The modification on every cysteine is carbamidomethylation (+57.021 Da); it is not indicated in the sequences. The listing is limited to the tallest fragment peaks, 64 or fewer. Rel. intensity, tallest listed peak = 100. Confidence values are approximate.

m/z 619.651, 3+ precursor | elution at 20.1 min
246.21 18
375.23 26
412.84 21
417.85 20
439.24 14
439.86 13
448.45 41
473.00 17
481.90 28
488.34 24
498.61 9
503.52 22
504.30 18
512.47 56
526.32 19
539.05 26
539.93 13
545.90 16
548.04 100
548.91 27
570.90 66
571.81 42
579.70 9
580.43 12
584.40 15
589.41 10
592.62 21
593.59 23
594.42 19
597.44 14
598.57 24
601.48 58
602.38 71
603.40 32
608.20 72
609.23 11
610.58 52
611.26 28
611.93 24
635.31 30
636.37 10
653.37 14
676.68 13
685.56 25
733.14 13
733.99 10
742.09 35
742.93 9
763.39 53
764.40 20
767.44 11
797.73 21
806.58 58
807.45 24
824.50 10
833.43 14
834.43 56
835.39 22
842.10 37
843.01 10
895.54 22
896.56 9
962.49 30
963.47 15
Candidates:
* RPAGATVNGAQAQM[+15.9949]LEAR (confidence 99%)
PTMs: oxidation on M14
Molecular formula: C75H129N27O26S
Theoretical neutral mass: 1855.9323 Da
Share of listed intensity explained: 49%
Bond coverage: 11 of 17
Measured neutral mass: 1855.931 Da
Order not fixed by the main ion series: R1-V7
Annotated peaks:
246.21 18 y2
375.23 26 y3
412.84 21 b9++
417.85 20 y7++
439.24 14 n/a
439.86 13 n/a
448.45 41 b10++
473.00 17 n/a
481.90 28 y8++
488.34 24 y4
498.61 9 n/a
503.52 22 n/a
504.30 18 n/a
512.47 56 b11++
526.32 19 a6
539.05 26 n/a
539.93 13 n/a
545.90 16 y10++
548.04 100 b12++
548.91 27 n/a
570.90 66 n/a
571.81 42 n/a
579.70 9 n/a
580.43 12 n/a
584.40 15 n/a
589.41 10 n/a
592.62 21 n/a
593.59 23 n/a
594.42 19 n/a
597.44 14 n/a
598.57 24 n/a
601.48 58 n/a
602.38 71 n/a
603.40 32 n/a
608.20 72 n/a
609.23 11 n/a
610.58 52 n/a
611.26 28 n/a
611.93 24 b13++
635.31 30 y5
636.37 10 n/a
653.37 14 b7
676.68 13 n/a
685.56 25 b14++
733.14 13 n/a
733.99 10 n/a
742.09 35 b15++
742.93 9 n/a
763.39 53 y6
764.40 20 y6 isotope
767.44 11 b8
797.73 21 n/a
806.58 58 b16++
807.45 24 n/a
824.50 10 b9
833.43 14 n/a
834.43 56 y7
835.39 22 y7 isotope
842.10 37 b17++
843.01 10 n/a
895.54 22 b10
896.56 9 b10 isotope
962.49 30 y8
963.47 15 y8 isotope

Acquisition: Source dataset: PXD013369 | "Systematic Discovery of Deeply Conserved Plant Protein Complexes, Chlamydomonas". The origin of the sample is Chlamydomonas reinhardtii. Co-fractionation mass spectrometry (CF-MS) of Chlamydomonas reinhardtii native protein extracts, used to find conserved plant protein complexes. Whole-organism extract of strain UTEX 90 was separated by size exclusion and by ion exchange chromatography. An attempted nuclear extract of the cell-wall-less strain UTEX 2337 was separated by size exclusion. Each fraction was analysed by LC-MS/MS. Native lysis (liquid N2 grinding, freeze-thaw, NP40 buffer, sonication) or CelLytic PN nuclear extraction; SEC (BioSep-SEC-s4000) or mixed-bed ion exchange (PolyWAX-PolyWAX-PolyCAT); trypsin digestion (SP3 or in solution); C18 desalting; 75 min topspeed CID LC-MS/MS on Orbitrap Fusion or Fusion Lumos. Conditions of this sample: run type: fraction series; material: whole cells; fraction: 50. The sample was digested using trypsin. Fragmented by CID. The fragment scans are low resolution (about ±0.5 m/z).